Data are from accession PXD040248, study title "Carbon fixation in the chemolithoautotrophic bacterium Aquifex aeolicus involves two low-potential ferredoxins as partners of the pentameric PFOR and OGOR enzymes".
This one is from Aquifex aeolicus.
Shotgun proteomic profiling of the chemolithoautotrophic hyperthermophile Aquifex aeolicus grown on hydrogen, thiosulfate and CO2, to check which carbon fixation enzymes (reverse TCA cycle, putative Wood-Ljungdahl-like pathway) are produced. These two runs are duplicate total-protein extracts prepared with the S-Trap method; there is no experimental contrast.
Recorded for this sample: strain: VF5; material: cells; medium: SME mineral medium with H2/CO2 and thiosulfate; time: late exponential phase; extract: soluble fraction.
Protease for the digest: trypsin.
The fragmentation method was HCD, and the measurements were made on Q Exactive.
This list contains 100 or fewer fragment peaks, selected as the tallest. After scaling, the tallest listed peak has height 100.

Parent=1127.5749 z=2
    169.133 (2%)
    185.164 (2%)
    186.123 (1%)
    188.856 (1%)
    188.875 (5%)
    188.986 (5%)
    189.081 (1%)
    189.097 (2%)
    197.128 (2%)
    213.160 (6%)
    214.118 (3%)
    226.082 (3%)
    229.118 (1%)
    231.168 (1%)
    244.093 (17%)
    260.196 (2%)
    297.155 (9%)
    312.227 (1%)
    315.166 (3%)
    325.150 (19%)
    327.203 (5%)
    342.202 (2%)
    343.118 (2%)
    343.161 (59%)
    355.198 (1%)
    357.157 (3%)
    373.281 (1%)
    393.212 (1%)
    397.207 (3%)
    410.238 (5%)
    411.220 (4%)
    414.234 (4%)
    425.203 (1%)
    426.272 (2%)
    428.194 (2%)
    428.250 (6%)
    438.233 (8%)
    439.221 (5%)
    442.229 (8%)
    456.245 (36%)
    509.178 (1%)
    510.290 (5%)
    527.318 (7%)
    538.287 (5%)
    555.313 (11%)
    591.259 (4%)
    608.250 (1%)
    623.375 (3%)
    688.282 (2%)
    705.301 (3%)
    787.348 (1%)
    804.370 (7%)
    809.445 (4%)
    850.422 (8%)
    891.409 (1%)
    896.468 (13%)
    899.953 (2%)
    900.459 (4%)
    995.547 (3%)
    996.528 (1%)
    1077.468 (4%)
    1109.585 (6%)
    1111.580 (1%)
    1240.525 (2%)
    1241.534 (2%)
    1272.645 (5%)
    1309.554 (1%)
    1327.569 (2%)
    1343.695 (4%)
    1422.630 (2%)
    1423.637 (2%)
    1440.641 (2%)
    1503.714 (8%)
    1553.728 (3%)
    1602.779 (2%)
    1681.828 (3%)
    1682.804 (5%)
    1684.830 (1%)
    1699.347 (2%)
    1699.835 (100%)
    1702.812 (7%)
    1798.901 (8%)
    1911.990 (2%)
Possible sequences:
#1 ENVLVPVC(cam)AYNVSGEYSLIK (99%)
Formula: C101H160N24O32S; Monoisotopic mass: 2253.1351 Da; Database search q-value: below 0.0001; Protein match: Delta-aminolevulinic acid dehydratase (hemB, O67876); Residues: 265-284; Taxon: Aquifex aeolicus; Order not fixed by the main ion series: E1-N2, C8-A9, G14-E15, Y16-S17, I19-K20
Ion assignments:
1699.835,y15
343.161,b3
456.245,b4
325.150,b3-H2O
244.093,b2
896.468,y8
555.313,b5
1798.901,y16
438.233,b4-H2O
850.422,y15++
1503.714,y13
527.318,a5
1109.585,y10
213.160,internal VL
428.250,a4
1272.645,y11
538.287,b5-NH3
439.221,b4-NH3
1682.804,y15-NH3
327.203,internal NVL
809.445,y7
591.259,internal PVC(cam)AY
214.118,internal NV
226.082,b2-H2O
357.157,internal PVC(cam)
705.301,internal PVC(cam)AYN
995.547,y9
315.166,a3
623.375,y5
1681.828,y15-H2O
428.194,internal PVC(cam)A
1602.779,y14
197.128,internal VP
185.164,internal VL-CO
169.133,internal VP-CO
899.953,y16++
426.272,internal NVLV
1911.990,y17
260.196,y2
312.227,internal VLV
373.281,y3
509.178,internal C(cam)AYN
186.123,internal NV-CO